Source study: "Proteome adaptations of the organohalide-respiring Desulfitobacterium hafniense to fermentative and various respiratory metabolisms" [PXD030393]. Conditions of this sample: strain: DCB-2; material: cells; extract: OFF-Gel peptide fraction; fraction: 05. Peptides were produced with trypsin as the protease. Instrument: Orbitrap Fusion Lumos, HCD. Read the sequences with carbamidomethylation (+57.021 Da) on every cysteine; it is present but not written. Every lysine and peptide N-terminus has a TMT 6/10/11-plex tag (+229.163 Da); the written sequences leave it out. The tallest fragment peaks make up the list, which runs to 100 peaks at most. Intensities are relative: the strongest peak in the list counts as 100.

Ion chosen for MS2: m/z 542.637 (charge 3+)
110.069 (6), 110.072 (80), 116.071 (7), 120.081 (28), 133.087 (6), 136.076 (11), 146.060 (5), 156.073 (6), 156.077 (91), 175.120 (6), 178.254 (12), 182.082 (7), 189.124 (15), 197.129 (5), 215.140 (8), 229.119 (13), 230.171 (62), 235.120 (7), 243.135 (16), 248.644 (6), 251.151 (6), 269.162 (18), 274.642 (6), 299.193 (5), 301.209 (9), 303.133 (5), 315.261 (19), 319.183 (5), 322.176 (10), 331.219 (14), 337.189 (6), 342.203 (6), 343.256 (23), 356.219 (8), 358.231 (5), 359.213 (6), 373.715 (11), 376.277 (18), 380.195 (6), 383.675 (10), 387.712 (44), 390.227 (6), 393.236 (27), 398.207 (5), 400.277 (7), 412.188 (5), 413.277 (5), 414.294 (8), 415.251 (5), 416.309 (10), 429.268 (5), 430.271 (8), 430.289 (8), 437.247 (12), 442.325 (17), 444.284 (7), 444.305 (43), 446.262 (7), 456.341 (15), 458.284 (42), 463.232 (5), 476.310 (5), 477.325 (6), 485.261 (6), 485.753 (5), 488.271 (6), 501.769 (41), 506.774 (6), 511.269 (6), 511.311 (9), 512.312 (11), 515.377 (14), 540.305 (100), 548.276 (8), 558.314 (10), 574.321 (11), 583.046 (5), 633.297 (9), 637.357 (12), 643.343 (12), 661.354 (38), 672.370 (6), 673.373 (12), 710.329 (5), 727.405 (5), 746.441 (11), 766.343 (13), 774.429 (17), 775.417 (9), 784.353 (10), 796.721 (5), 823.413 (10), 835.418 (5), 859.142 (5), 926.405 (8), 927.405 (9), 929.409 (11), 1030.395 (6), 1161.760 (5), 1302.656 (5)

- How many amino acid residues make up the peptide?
  Length: 11 residues.

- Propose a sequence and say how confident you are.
  * YFPHVEIIELH - 99%

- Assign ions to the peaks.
  immonium H (110.072), immonium F (120.081), immonium Y (136.076), y1 (156.077), whole tag (230.171), y2-H2O (251.151), y2 (269.162), internal-VEI (342.203), internal-EII (356.219), y3-H2O (380.195), b4++ (387.712), b1 (393.236), y3 (398.207), b5++ (437.247), internal-PHVE (463.232), internal-EIIE (485.261), b6++ (501.769), a2 (512.312), b2 (540.305), b7++ (558.314), b3 (637.357)

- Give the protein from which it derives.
  4-hydroxy-tetrahydrodipicolinate reductase (dapB, B8FQZ3), residues 146 to 156.